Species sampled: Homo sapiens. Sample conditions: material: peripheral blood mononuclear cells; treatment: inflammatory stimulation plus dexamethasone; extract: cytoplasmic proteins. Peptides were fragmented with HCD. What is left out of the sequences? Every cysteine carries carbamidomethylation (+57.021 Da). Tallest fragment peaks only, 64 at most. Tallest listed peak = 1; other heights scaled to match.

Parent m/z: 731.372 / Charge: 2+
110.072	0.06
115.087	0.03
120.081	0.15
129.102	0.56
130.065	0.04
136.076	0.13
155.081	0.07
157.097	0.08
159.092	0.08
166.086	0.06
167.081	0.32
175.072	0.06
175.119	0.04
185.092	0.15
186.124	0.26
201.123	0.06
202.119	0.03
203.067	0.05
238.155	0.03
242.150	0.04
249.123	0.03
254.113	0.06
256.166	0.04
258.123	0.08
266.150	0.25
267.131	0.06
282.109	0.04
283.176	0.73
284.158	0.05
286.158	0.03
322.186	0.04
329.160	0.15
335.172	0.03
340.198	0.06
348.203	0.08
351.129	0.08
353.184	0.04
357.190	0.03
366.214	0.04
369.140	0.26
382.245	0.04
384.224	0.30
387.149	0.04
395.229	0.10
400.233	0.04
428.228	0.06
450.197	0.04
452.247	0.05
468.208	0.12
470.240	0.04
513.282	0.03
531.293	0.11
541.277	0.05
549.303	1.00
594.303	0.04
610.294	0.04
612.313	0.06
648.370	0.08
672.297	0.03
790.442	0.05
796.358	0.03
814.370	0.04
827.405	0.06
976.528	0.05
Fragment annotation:
immonium F 120.081
immonium W 159.092
y1 166.086
a2 175.072
b2 203.067
AAV internal 242.150
y2-18 249.123
PSV-18 internal 266.150
y2 267.131
b3-18 282.109
PGK internal 283.176
PSV internal 284.158
WAA internal 329.160
VWA internal 357.190
b4-18 369.140
VPGK internal 382.245
PGKT internal 384.224
b4 387.149
y3 395.229
VWAA internal 428.228
y4 452.247
b5-18 468.208
PSVW internal 470.240
y5-18 531.293
PSVWA internal 541.277
y5 549.303
PSVWAA internal 612.313
y6 648.370
b6 672.297
y8 790.442
b8-18 796.358
b8 814.370
y9 976.528
First choice: DSPSVWAAVPGKTF
Estimated confidence: confident, 99%
Other candidates: none found
PTMs: none
Formula: C68H100N16O20
Species: Homo sapiens
Precursor neutral mass: 1460.729 Da
Order taken from the database: D1-S2, P3-S4